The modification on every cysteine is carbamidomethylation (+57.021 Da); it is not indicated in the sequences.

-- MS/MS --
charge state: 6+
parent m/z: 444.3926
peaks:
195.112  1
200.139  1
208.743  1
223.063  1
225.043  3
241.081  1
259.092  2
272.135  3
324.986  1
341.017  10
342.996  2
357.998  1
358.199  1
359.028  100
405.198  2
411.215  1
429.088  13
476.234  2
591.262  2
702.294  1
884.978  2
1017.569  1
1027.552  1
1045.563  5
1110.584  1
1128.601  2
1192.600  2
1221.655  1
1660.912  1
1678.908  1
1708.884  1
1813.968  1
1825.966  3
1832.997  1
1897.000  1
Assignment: RDRRIYANM[+15.9949]FKKFAEQDAKEE
Conf.: 90%
Calculated mass: 2660.3129 Da | Precursor error: -0.4 ppm | Matched intensity: 14% | Protein match: Peptidyl-prolyl cis-trans isomerase FKBP5 (FKBP5, Q13451) | Residues: 404-424 | Neutral mass: 2660.312 Da | Residues whose order the peaks leave open: R1-D2, R3-N8, F10-A14, E15-Q16, K19-E21
What each peak is:
ion	m/z
b8	1045.563
b2	272.135
y4	476.234
y3	405.198
b9	1192.600
y2-H2O	259.092
y5	591.262
b9-CH4SO	1128.601
b8-H2O	1027.552
y6-NH3	702.294
b14	1813.968
a8	1017.569

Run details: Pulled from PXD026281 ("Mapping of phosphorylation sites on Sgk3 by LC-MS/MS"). The material is from Homo sapiens. Affinity- and ion-exchange-purified Sgk3 was reduced, alkylated with iodoacetamide, digested with GluC in urea/ammonium bicarbonate, and desalted on C18 stagetips. Nano-LC on a C18 column with a 60 min gradient, then data-dependent HCD on a Q Exactive HF or HF-X. Experimental condition: strain: HEK 293T cells (expression host); material: purified recombinant Sgk3 protein; extract: GluC digest. Cleaved with Glu-C. Note that fragments of known charge are reported as if singly charged.